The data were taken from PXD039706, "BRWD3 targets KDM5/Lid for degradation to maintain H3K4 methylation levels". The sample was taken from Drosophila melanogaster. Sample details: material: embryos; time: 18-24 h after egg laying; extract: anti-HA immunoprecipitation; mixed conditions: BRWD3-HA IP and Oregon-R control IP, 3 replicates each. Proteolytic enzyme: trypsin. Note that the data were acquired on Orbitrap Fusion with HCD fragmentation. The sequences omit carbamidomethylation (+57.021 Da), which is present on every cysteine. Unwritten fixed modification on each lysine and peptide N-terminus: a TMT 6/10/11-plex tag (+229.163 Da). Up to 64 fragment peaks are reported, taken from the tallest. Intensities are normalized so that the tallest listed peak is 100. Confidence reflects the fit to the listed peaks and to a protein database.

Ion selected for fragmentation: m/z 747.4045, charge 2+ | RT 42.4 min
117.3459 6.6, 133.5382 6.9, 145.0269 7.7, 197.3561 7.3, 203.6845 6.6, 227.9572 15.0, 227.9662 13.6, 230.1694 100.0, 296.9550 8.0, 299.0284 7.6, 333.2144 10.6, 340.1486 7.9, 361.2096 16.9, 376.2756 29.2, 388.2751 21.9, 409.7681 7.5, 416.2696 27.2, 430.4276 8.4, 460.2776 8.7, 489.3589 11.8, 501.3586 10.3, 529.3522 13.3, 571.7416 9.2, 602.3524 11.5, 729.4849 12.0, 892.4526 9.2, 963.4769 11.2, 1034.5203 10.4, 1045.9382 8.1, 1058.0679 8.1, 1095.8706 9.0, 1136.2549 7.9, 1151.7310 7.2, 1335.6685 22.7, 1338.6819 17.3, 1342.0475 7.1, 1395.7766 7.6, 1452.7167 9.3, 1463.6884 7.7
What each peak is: 376.2756 = y_1 +K, 892.4526 = y_7, 963.4769 = y_8 +A, 1034.5203 = y_9 +A, 361.2096 = b_1 +M, 460.2776 = b_2 +V, 602.3524 = b_4 +AA, 333.2144 = a_1, 230.1694 = intact tag
Proposed sequence: MVAAGGACGNK (0.99)
PTMs: only the fixed ones; Calculated mass: 1492.7896 Da; Explained intensity: 39%; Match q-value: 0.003; Source protein: Vinculin (Vinc, O46037); Protein's organism: Drosophila melanogaster; Neutral mass: 1492.794 Da; Order not shown by the fragments: G5-N10